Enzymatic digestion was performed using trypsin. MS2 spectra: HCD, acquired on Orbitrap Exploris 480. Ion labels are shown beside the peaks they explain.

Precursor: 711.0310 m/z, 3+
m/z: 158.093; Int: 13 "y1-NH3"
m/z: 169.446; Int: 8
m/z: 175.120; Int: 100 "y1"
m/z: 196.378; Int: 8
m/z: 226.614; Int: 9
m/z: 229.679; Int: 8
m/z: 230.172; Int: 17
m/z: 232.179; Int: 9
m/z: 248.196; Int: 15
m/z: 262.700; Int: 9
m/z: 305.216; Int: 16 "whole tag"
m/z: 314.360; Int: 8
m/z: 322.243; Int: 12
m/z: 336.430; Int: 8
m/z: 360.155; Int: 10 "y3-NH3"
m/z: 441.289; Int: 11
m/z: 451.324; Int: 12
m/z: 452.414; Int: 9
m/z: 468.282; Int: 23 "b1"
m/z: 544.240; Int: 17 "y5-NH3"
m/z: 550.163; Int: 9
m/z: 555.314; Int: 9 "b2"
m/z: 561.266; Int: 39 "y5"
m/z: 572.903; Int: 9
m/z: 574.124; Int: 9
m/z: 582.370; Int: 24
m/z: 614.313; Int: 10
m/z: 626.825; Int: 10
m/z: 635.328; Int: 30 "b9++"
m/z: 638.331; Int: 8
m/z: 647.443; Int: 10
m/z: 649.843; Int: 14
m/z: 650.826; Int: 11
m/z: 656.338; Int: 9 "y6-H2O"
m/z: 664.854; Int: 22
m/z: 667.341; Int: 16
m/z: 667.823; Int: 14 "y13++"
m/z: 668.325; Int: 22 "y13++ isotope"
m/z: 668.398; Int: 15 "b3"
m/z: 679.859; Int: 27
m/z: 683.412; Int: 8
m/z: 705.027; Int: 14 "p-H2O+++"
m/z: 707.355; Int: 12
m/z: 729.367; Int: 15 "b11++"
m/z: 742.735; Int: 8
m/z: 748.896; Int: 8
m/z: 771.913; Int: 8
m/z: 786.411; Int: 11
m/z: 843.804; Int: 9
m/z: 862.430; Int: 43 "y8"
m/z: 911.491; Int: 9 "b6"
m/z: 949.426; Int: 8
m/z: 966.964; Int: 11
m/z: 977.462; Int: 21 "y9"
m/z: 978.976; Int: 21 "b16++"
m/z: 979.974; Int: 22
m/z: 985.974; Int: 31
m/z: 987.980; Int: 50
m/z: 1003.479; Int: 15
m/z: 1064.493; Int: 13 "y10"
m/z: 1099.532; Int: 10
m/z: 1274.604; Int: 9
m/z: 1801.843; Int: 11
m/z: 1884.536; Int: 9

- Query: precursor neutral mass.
  2130.071 Da, which is the difference m/z − 1.00728 multiplied by 3.

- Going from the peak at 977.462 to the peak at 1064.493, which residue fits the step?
  The residue matching the gap of 87.031 is serine (S), residue mass 87.032.

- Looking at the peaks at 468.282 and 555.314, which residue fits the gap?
  They sit 87.032 apart, and that matches serine (S) (residue mass 87.032).

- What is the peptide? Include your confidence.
  * [+304.2071]-YSLEGGRSDSTIPSSDR - 99%

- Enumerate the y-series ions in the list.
  y1, y5, y8, y9, y10 and y13.

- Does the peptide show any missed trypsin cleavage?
  1, C-terminal to R7.

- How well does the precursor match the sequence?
  m/z calculated: 711.0244. Resulting error: +9.3 ppm.